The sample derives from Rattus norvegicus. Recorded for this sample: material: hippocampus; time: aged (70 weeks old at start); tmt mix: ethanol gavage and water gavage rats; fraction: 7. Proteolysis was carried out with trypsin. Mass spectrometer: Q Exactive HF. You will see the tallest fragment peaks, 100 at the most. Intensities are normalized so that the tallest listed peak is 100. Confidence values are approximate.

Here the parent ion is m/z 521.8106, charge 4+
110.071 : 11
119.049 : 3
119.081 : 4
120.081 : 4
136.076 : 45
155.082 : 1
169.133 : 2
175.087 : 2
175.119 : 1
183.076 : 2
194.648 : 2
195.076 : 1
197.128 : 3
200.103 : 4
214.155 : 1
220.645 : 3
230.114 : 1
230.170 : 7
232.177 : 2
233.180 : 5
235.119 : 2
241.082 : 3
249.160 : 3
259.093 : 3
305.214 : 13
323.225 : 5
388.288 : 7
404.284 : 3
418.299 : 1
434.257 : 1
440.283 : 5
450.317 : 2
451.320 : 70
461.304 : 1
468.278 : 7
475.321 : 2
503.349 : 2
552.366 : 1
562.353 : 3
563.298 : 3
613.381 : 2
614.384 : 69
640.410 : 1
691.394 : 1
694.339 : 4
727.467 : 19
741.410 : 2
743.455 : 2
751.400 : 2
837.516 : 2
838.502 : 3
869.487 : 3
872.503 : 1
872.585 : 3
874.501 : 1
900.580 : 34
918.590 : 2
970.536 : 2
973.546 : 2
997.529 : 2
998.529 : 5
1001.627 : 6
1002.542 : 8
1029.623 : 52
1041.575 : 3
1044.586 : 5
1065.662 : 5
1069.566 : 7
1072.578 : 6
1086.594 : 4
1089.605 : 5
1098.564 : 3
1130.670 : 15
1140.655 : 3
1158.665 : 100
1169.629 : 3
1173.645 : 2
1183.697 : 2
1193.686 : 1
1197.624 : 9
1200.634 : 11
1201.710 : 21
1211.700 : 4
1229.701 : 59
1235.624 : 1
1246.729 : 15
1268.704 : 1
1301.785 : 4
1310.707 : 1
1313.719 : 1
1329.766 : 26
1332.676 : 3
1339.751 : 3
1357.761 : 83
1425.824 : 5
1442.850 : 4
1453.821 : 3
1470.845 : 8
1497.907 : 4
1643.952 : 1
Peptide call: [+304.2071]-YK[+304.2071]EEAQLYK[+304.2071] - near certain
Modified residues: a TMTpro tag on the N-terminus, a TMTpro tag on K2 and a TMTpro tag on K9; Formula: C78[13C]21H157N15[15N]6O26; Calculated mass: 2083.2135 Da; Matched intensity: 74%; Cleavages seen: 8 of 8; From protein: Exocyst complex component 3 (Exoc3, Q62825); Precursor neutral mass: 2083.213 Da
Fragment assignments: 136.076 [immonium Y] | 200.103 [internal AQ] | 241.082 [internal EE-H2O] | 259.093 [internal EE] | 305.214 [intact tag] | 440.283 [a(1)] | 451.320 [y(1)] | 468.278 [b(1)] | 562.353 [internal K[+304.2071]E] | 614.384 [y(2)] | 691.394 [internal K[+304.2071]EE] | 727.467 [y(3)] | 837.516 [y(4)-H2O] | 838.502 [y(4)-NH3] | 872.585 [a(2)] | 900.580 [b(2)] | 1001.627 [a(3)] | 1029.623 [b(3)] | 1130.670 [a(4)] | 1140.655 [b(4)-H2O] | 1158.665 [b(4)] | 1201.710 [a(5)] | 1211.700 [b(5)-H2O] | 1229.701 [b(5)] | 1329.766 [a(6)] | 1339.751 [b(6)-H2O] | 1357.761 [b(6)] | 1442.850 [a(7)] | 1453.821 [b(7)-NH3] | 1470.845 [b(7)]